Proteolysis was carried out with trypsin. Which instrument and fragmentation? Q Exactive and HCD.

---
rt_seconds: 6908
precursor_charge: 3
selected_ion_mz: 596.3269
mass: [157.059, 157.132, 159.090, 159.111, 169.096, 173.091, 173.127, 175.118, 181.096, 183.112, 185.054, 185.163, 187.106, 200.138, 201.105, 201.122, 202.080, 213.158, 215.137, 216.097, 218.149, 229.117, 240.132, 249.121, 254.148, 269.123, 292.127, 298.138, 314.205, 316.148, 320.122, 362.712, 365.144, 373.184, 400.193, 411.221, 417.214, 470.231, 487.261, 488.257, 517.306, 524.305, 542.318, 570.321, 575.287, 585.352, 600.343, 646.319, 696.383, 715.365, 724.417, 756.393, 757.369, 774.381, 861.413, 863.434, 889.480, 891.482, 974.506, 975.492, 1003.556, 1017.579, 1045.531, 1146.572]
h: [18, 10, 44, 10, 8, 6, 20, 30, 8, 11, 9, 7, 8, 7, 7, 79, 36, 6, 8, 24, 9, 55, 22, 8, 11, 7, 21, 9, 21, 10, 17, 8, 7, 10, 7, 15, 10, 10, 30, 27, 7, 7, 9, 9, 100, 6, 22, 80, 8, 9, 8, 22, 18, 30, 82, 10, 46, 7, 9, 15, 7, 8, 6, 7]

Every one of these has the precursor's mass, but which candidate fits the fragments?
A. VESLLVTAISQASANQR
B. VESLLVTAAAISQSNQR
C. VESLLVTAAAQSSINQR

Answer: A
Matching b and y ions: 12 for A, 8 for B and 8 for C.

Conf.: near certain
Annotation:
173.091,internal TA
175.118,y1
185.163,internal LV-CO
201.122,a2
213.158,internal LV
216.097,internal SQ
229.117,b2
298.138,b3-H2O
314.205,internal SLL
316.148,b3
400.193,y3-NH3
411.221,b4-H2O
417.214,y3
488.257,y4
524.305,b5-H2O
542.318,b5
575.287,y5
646.319,y6
724.417,b7-H2O
774.381,y7
861.413,y8
1045.531,y10
1146.572,y11